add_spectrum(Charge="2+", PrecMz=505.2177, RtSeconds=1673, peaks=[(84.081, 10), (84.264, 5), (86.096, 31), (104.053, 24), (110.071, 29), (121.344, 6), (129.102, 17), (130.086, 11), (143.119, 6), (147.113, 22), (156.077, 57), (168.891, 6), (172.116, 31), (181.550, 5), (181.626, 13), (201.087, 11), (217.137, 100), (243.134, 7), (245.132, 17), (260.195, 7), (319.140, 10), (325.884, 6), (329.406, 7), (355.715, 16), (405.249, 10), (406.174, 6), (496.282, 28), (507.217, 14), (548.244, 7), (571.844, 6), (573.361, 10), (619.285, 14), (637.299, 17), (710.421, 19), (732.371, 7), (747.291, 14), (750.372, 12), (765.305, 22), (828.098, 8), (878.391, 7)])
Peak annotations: 156.077 y1, 319.140 y2, 406.174 y3, 507.217 y4, 765.305 y6, 878.391 y7, 245.132 b2, 747.291 y6-H2O, 217.137 a2, 243.134 int IE, 86.096 imm L/I, 104.053 imm M, 110.071 imm H
Likeliest peptide: MIEETSYH (near certain, 99%)
Formula: C43H64N10O16S | Precursor mass error: -1.4 ppm | Cleavages seen: 6 of 7 | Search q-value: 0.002 | Termini: one end was not made by the enzyme | Order not fixed by the main ion series: none

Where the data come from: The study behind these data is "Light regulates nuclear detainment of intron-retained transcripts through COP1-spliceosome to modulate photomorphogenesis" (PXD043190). The sample was obtained from Arabidopsis thaliana. Conditions of this sample: genotype: DCS3 overexpression (HA tag); treatment: immunoprecipitation bait DCS3 (HA tag). Digestion was done with trypsin. Instrument: Orbitrap Fusion (fragmentation by HCD).